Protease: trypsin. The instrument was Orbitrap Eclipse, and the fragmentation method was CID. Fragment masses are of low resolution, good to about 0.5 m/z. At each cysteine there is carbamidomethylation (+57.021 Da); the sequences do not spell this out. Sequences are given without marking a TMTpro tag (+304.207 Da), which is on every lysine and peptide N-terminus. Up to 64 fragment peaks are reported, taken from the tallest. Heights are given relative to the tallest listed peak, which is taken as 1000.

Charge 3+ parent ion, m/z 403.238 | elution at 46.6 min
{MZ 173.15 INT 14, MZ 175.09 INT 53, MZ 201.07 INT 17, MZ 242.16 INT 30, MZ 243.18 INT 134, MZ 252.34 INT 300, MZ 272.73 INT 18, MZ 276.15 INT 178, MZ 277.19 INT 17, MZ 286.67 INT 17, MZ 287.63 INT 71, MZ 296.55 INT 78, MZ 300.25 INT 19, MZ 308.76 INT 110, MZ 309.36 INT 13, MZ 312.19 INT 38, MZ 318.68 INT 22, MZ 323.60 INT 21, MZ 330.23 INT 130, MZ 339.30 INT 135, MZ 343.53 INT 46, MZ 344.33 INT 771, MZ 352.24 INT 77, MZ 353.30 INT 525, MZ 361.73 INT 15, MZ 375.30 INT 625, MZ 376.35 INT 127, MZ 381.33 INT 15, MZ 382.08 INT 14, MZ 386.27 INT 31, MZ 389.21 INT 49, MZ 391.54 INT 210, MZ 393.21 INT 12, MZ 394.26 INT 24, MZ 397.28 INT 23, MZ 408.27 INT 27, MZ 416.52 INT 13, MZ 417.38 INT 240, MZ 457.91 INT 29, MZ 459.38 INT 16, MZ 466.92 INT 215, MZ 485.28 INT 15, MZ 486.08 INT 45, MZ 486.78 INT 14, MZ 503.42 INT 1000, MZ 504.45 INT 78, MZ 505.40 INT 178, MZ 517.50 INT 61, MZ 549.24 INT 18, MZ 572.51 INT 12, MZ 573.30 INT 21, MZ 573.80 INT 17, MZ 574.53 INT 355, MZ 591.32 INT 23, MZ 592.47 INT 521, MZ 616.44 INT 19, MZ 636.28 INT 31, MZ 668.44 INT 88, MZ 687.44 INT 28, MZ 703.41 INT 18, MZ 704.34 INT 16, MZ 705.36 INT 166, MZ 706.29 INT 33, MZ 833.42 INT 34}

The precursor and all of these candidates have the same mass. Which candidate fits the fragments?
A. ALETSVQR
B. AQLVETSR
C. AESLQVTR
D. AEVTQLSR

AESLQVTR (C). Matched ions (b and y): 3 for A, 8 for B, 14 for C and 11 for D.

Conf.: 0.99
Annotated peaks: 503.42 = y4, 344.33 = b4-18^2, 375.30 = y3, 353.30 = b4^2, 592.47 = b3, 574.53 = b3-18, 252.34 = y4^2, 466.92 = b6^2, 505.40 = b2, 276.15 = y2, 705.36 = b4, 243.18 = y4-18^2, 308.76 = y5^2, 504.45 = y4 13C, 352.24 = y6^2, 517.50 = b7^2, 175.09 = y1, 833.42 = b5, 706.29 = b4 13C, 457.91 = b6-18^2, 687.44 = b4-18